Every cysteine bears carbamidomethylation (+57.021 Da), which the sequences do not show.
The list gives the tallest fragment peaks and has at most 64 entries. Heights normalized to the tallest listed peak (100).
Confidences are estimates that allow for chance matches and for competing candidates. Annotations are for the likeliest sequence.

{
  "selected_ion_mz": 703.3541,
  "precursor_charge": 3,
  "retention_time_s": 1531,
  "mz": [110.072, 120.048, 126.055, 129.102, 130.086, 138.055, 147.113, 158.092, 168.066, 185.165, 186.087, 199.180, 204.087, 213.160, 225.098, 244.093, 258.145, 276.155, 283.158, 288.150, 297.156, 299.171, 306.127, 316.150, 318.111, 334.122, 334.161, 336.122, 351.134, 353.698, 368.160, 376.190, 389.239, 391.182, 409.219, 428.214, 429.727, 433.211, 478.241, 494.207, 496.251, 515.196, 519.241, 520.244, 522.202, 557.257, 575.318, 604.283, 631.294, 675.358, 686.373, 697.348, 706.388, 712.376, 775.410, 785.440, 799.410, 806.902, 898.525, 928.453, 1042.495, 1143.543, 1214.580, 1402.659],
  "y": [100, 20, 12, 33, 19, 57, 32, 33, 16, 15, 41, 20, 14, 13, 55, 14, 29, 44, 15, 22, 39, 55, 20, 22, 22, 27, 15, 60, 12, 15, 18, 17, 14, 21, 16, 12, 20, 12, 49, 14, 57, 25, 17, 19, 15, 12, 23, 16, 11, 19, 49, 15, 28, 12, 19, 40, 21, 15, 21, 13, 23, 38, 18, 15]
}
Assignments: y1+ = 147.11 | y2+ = 276.16 | y3+ = 389.24 | y4+ = 575.32 | y5+ = 712.38 | y6+ = 799.41 | y7+ = 928.45 | y8+ = 1042.50 | y9+ = 1143.54 | y10+ = 1214.58 | y12+ = 1402.66 | y14++ = 806.90 | b2+ = 225.10 | b4+ = 409.22 | b5+ = 496.25 | b6++ = 297.16 | b7+ = 706.39 | b7++ = 353.70 | y1-H2O+ = 129.10 | y1-NH3+ = 130.09 | y2-H2O+ = 258.15 | b5-H2O+ = 478.24 | b6-H2O++ = 288.15 | b8-H2O+ = 775.41 | precursor-H2O+++ = 697.35 | internal NE = 244.09 | imm. H = 110.07
Leading candidate: HSLASPISTATNESHWIEK
Match probability: 99%
Next best: none
Modified residues: none | Theoretical neutral mass: 2107.0334 Da | Mass error: +3.3 ppm | Share of listed intensity explained: 48% | Measured neutral mass: 2107.040 Da

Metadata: The sample originates from Legionella pneumophila. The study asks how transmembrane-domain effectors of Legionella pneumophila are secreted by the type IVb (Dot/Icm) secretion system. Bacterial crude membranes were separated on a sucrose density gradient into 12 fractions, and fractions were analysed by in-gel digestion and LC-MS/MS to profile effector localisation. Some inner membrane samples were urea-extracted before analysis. The digestion used trypsin. Mass spectrometer: Q Exactive. Fragmentation method: HCD.